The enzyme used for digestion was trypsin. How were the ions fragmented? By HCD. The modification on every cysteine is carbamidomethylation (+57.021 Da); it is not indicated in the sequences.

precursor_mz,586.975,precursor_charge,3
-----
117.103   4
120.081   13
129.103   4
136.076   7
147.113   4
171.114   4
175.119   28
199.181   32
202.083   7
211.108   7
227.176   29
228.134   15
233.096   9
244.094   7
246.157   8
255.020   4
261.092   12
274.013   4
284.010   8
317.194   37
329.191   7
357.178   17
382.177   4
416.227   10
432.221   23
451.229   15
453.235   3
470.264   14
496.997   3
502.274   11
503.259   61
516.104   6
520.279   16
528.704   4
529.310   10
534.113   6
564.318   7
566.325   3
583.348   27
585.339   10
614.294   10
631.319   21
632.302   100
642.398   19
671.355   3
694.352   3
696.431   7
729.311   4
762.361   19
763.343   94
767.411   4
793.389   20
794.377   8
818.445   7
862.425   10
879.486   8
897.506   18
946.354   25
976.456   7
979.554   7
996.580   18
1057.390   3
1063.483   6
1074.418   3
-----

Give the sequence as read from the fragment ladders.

Precursor at m/z 586.975 and 3+, hence neutral mass 1757.903 Da.

y fragments, read from the C-terminus, starting with one water and one proton (19.018):
y1 175.119: +156.101 = R
y2 246.157: +71.038 = A
y3 317.194: +71.037 = A
y4 432.221: +115.027 = a mass that would fit D
y5 503.259: +71.038 = A
y6 632.302: +129.043 = E
y7 763.343: +131.041 = M
y9 976.456: +213.113 = possibly G + R, or N + V (order not shown)
y10 1063.483: +87.027 = S
Between the last y ion and the whole peptide (MH+): 695.43 = an open gap

b ions read from the N-terminal end; the starting point is a proton (1.007):
b2 227.176: +226.169 = a mass that would fit L/I + L/I
b? 583.348: +356.172 = an open gap
b? 696.431: +113.083 = L/I
b? 897.506: +201.075 = possibly N + S (order not shown)
b? 996.580: +99.074 = V

Joining the ladders at b 897.506 and y 976.456: 114.04 = N

From these steps alone: (226.169 Da)(356.172 Da)LSNVMEA(115.027 Da)AAR. L = Leu or Ile.

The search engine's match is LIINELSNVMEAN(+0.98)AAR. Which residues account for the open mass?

- LI: calculated 226.168, observed 226.169
- INE: calculated 356.170, observed 356.172
- N(+0.98): calculated 115.027, observed 115.027
Peptide mass: 1757.898 Da (calculated).

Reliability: 0.99
Identified fragments: 175.119 y1+ +R, 246.157 y2+ +A, 317.194 y3+ +A, 432.221 y4+ +N(+0.98), 503.259 y5+ +A, 632.302 y6+ +E, 763.343 y7+ +M, 382.177 y7++, 976.456 y9+ +NV, 1063.483 y10+ +S, 227.176 b2+ +LI, 583.348 b5+ +INE, 696.431 b6+ +L, 897.506 b8+ +SN, 996.580 b9+ +V, 614.294 y6-H2O+, 566.325 b5-NH3+, 979.554 b9-NH3+, 199.181 a2+, 202.083 internal-SN, 228.134 internal-IN, 233.096 internal-ME-CO, 244.094 internal-NE, 261.092 internal-ME, 357.178 internal-INE, 470.264 internal-IINE